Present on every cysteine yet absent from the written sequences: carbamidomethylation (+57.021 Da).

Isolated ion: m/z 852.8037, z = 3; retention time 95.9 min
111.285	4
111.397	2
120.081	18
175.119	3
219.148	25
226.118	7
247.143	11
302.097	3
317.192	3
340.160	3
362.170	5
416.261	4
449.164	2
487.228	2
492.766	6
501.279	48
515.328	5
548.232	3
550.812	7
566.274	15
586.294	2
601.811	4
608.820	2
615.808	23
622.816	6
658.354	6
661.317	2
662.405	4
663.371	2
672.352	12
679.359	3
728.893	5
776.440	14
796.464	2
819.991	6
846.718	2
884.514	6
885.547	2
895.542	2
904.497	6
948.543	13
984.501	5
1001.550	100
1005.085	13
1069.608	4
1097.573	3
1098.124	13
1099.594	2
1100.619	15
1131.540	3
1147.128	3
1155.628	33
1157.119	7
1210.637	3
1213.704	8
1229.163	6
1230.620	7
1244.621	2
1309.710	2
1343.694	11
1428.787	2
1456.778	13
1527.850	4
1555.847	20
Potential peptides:
- VFDGELQEGRVLIVPQNFVVAAR, probability 99%
Modified residues: none
Precursor mass error: +1.3 ppm
Share of listed intensity explained: 88%
Cleavages seen: 19 of 22
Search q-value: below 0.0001
Neutral mass: 2555.389 Da
Residues the ladder does not order: G9-R10, N17-F18
Assignments: 120.08 = F immonium; 175.12 = y1; 219.15 = a2; 226.12 = internal PQ; 247.14 = b2; 302.10 = internal DGE; 317.19 = y3; 340.16 = internal PQN; 362.17 = b3; 416.26 = y4; 449.16 = internal FDGE; 487.23 = internal PQNF; 492.77 = y9-NH3 2+; 501.28 = y9 2+; 515.33 = y5; 548.23 = b5; 550.81 = y10 2+; 566.27 = b10 2+; 586.29 = internal PQNFV; 615.81 = b11 2+; 661.32 = b6; 672.35 = b12 2+; 728.89 = b13 2+; 776.44 = y7; 819.99 = y15 2+; 884.51 = y16 2+; 904.50 = y8; 948.54 = y17 2+; 1001.55 = y9; 1005.09 = y18 2+; 1069.61 = y19 2+; 1098.12 = y20 2+; 1100.62 = y10; 1131.54 = b10; 1147.13 = b21-H2O 2+; 1155.63 = y21 2+; 1213.70 = y11; 1229.16 = y22 2+; 1230.62 = b11; 1343.69 = b12; 1428.79 = a13; 1456.78 = b13; 1527.85 = a14; 1555.85 = b14

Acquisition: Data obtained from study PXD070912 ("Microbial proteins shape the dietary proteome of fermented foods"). Sample conditions: material: tempeh; extract: SDS lysate, S-Trap tryptic peptides. Enzyme: trypsin. Mass spectrometer: Orbitrap Exploris 480. Fragmentation method: HCD.